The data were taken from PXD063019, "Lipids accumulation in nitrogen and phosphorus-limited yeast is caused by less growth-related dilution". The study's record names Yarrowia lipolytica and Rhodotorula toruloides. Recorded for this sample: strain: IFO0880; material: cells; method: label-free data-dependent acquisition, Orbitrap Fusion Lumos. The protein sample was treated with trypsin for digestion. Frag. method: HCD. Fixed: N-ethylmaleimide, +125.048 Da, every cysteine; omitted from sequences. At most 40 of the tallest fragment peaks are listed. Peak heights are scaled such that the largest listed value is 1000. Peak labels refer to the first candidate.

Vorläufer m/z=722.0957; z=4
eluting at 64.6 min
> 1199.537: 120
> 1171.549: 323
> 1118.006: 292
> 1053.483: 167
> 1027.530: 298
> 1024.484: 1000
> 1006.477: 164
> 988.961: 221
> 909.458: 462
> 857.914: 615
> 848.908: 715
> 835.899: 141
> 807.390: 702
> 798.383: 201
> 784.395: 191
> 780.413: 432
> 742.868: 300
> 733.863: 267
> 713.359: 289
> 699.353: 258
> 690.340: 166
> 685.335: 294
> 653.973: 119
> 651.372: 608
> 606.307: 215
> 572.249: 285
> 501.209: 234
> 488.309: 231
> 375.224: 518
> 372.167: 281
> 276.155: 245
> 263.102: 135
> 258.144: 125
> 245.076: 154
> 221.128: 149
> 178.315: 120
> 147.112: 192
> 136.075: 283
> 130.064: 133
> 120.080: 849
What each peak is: 1024.484 [y8] | 120.080 [imm F] | 848.908 [b15-H2O²⁺] | 807.390 [b14²⁺] | 857.914 [b15²⁺] | 651.372 [y5] | 375.224 [y3] | 909.458 [y7] | 780.413 [y6] | 1171.549 [y9] | 742.868 [b13²⁺] | 1027.530 [b9] | 685.335 [b6] | 1118.006 [b19²⁺] | 572.249 [b5] | 136.075 [imm Y] | 372.167 [b3] | 733.863 [b13-H2O²⁺] | 699.353 [b12²⁺] | 276.155 [y2] | 501.209 [b4] | 488.309 [y4] | 988.961 [b17²⁺] | 606.307 [b11²⁺] | 798.383 [b14-H2O²⁺] | 147.112 [y1] | 784.395 [b7] | 1053.483 [b18²⁺] | 690.340 [b12-H2O²⁺] | 1006.477 [y8-H2O] | 245.076 [internal DE] | 263.102 [internal FD] | 258.144 [y2-H2O] | 1199.537 [b20²⁺]
First choice: AYHEALVSRPSWSETFDEEYIVEK 99%
Monoisotopic mass: 2884.3556 Da | Precursor error: -0.6 ppm | Residues whose order the peaks leave open: A1-H3, S8-R9, P10-S11